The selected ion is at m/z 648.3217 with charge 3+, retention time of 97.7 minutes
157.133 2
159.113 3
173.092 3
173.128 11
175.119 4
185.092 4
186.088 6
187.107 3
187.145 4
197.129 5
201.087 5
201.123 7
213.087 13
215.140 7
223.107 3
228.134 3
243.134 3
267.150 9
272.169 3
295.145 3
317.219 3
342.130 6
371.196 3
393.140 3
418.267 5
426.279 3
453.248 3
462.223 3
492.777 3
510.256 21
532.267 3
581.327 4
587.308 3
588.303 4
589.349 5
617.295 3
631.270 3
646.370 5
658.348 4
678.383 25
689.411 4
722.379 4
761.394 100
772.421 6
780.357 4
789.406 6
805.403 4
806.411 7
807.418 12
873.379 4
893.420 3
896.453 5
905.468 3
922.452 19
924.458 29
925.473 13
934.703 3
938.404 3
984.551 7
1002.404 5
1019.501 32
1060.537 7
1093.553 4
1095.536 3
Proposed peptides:
#1 RVIGYGDYPDEPYTGIK (high, 99%)
PTMs: none; Calculated monoisotopic mass: 1941.9472 Da; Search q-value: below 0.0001; Protein match: Hydrogenase large subunit (mbhL1, O66895); Position in protein: 308-324; Organism: Aquifex aeolicus; Observed mass: 1941.943 Da; Order taken from the database: R1-G4, G15-K17
Fragment ions:
y3 2+ 159.113
int. PD-CO 185.092
y4-NH3 2+ 201.123
int. PD 213.087
y3 317.219
int. PDE 342.130
int. GYGD 393.140
y4 418.267
b4 426.279
y9 2+ 510.256
y5 581.327
b5 589.349
b6 646.370
y6 678.383
b7 761.394
y7-H2O 789.406
y7 807.418
y8 922.452
b8 924.458
y9 1019.501

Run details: Organism(s): Aquifex aeolicus. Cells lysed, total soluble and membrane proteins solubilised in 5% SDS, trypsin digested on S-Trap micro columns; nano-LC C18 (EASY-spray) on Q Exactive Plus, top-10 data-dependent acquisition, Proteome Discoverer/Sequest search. Sample conditions: strain: VF5; material: cells; medium: SME mineral medium with thiosulfate under H2/CO2; time: late exponential phase; extract: total protein extract (5% SDS), S-Trap digestion. Enzyme: trypsin. MS2 fragmentation method: HCD.